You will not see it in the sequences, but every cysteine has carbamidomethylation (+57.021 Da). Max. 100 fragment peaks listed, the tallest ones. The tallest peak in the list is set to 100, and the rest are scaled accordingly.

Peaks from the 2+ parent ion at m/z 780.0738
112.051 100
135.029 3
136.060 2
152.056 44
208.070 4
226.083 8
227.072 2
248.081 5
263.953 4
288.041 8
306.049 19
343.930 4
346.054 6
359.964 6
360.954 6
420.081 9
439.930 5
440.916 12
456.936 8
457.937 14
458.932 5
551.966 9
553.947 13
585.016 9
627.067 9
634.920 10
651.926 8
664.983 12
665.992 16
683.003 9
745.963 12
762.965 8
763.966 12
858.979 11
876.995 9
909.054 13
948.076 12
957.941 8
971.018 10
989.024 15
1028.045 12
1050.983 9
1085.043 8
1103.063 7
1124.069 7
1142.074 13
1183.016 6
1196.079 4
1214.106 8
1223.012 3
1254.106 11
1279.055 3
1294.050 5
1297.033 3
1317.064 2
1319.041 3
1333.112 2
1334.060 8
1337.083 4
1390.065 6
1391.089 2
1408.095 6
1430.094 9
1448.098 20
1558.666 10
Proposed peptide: unknown

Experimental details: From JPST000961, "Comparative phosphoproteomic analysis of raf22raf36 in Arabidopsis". The biological source of the sample is Arabidopsis thaliana. Peptides were generated by digestion with trypsin. Instrument: TripleTOF 5600.